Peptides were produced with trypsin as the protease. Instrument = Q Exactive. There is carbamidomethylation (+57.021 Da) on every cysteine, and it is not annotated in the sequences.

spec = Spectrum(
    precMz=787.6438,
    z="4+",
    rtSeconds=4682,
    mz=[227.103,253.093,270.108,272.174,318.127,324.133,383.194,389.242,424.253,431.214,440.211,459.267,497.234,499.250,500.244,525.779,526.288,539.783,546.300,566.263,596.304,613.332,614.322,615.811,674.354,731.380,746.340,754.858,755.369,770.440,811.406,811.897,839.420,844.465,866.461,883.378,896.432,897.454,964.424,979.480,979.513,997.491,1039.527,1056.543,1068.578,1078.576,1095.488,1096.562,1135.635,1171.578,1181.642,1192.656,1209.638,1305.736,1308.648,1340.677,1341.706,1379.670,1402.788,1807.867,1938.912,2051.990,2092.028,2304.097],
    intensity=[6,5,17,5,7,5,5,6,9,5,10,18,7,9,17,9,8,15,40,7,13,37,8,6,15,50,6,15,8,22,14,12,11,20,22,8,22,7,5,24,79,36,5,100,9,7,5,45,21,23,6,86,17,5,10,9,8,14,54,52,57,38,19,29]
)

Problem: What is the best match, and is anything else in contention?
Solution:
  VREDLPEGTVIMWLEAHDPDLGQSGQVR, confident

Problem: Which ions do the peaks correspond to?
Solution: [(227.103, "internal PE"), (253.093, "internal HD"), (318.127, "internal MW"), (324.133, "internal AHD"), (431.214, "internal IMW"), (440.211, "b8-NH3^2"), (459.267, "y4"), (499.250, "b9^2"), (500.244, "b4"), (539.783, "b10-H2O^2"), (546.300, "y5"), (596.304, "b5-NH3"), (613.332, "b5"), (674.354, "y6"), (731.380, "y7"), (746.340, "y14-NH3^2"), (754.858, "y14^2"), (755.369, "b13-NH3^2"), (811.406, "y15^2"), (839.420, "b7"), (844.465, "y8"), (896.432, "b8"), (979.480, "b9-H2O"), (997.491, "b9"), (1039.527, "y10-NH3"), (1056.543, "y10"), (1096.562, "b10"), (1171.578, "y11"), (1209.638, "b11"), (1308.648, "y12"), (1340.677, "b12"), (1379.670, "y13"), (1807.867, "y16"), (1938.912, "y17"), (2051.990, "y18"), (2092.028, "b18"), (2304.097, "b20")]
Probable second peptide in the scan: GDPLGGVISNYLLEK/2 at m/z 787.92, with b3 270.108, b4 383.194, y3 389.242, b6 497.234, y7 866.461, y10 1135.635, y11 1192.656, y12 1305.736, y13 1402.788